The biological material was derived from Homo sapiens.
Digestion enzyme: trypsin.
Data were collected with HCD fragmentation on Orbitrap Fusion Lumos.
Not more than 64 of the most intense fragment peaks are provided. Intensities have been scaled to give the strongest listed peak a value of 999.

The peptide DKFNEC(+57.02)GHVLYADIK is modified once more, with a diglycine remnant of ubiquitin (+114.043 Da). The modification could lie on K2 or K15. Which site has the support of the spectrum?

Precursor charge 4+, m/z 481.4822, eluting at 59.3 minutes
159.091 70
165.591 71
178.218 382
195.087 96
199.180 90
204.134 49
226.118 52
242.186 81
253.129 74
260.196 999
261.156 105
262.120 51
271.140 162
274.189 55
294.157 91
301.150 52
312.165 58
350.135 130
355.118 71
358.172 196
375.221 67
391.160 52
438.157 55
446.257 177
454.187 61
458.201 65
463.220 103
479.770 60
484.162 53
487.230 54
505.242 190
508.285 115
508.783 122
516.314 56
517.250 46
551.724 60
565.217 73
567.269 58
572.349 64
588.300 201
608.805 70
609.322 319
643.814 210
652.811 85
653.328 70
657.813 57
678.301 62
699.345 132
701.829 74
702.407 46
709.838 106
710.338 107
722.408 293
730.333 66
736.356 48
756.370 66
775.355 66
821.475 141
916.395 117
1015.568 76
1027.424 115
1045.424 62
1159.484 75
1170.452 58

The modification resides on K2; written in full, DK(+114.04)FNEC(+57.02)GHVLYADIK. Ion(s) y2 at 260.196, y5 at 609.322 and y6 at 722.408: match for K2, no match for K15.

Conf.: 99%
Ions assigned: 260.196 y2, 609.322 y5, 722.408 y6, 643.814 y11-H2O 2+, 588.300 y10 2+, 358.172 b2, 505.242 b3, 446.257 y4, 821.475 y7, 350.135 internal YAD, 508.783 y9 2+ iso1, 508.285 y9 2+, 710.338 y12 2+ iso1, 709.838 y12 2+, 463.220 internal LYAD, 195.087 internal GH, 294.157 internal GHV, 652.811 y11 2+, 242.186 y2-H2O, 1015.568 y9, 355.118 internal C(+57.02)GH, 375.221 y3, 730.333 b11-H2O 2+, 454.187 internal C(+57.02)GHV, 551.724 b8 2+, 479.770 y8 2+, 487.230 b3-H2O, 484.162 internal EC(+57.02)GH, 391.160 internal FNE, 262.120 internal FN